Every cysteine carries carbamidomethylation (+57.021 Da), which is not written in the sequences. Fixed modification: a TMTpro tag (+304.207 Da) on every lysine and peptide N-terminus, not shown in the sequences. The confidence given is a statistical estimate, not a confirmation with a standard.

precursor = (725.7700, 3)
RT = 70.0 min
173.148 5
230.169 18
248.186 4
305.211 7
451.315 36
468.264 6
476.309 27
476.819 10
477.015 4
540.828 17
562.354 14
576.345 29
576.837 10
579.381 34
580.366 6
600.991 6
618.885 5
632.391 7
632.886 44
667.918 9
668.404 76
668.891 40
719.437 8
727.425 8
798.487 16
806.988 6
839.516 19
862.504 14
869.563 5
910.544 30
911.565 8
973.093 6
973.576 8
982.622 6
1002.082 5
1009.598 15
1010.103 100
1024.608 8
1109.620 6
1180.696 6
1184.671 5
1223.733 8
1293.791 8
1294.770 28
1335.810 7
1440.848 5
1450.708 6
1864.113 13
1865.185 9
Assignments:
y1 +K 451.315
y2 +Q 579.381
y4 +LF 839.516
y8 1223.733
b3 2+ +KVD 476.309
b4 2+ +E 540.828
b5 2+ +A 576.345
b6 2+ +I 632.886
b7 +A 1335.810
b7 2+ 668.404
b9 2+ +LF 798.487
b10 2+ +Q 862.504
y2-NH3 562.354
precursor-H2O 3+ 719.437
intact tag 305.211
Peptide call: KVDEAIALFQK picked at isotope +1 [65%] or KVDEAIALFQ[Deamidated]K [25%]
A deamidated peptide is hard to tell from a heavier isotope of the unmodified one.
Measured neutral mass: 2174.288 Da (M+1 peak)

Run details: Species listed for the study: Homo sapiens and Bos taurus. Sample details: strain: Expi293; material: cell line tryptic peptides; treatment: Tris quench. Proteolysis: trypsin. MS2 spectra: HCD, acquired on Orbitrap Ascend.